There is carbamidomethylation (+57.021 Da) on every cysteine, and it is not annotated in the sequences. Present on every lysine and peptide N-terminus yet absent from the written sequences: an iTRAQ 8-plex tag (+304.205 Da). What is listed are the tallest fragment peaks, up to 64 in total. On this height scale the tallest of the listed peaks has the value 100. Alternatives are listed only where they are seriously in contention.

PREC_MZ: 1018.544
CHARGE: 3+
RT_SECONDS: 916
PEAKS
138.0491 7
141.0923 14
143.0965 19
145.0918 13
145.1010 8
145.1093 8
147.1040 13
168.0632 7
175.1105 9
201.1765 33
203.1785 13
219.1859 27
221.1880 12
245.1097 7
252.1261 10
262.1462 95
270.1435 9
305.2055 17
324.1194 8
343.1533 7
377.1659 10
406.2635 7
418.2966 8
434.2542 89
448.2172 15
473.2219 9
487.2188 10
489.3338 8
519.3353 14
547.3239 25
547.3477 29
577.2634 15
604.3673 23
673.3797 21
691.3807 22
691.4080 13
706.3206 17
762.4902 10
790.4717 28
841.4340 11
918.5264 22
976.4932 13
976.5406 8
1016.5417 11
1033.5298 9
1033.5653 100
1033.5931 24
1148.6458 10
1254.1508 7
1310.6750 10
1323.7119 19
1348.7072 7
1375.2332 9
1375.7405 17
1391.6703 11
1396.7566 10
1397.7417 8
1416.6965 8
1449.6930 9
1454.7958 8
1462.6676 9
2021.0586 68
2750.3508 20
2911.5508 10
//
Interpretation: EIGSVQDPATAAASQANKEEADSR
Confidence in the match: 90%
Other candidates: -
Modifications: only the fixed ones
Chemical formula: C112[13C]14H209N37[15N]2O48
Calculated mass: 3052.5523 Da
Share of listed intensity explained: 44%
Cleavages seen: 11 of 23
Residues the ladder does not order: P8-Q15, A16-E19, A21-D22, S23-R24
Peak annotations: 262.1462 y2 | 434.2542 b1 | 2021.0586 y17 | 547.3477 b2 | 790.4717 b5 | 604.3673 b3 | 918.5264 b6 | 691.3807 b4 | 673.3797 b4-H2O | 1323.7119 y9 | 577.2634 y5 | 448.2172 y4 | 519.3353 a2 | 1016.5417 b7-NH3 | 1310.6750 y23++ | 1033.5298 b7 | 1254.1508 y22++ | 406.2635 a1

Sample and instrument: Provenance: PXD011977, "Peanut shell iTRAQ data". Material from Arachis hypogaea was analysed. enzyme=trypsin. The peptides were measured on TripleTOF 5600.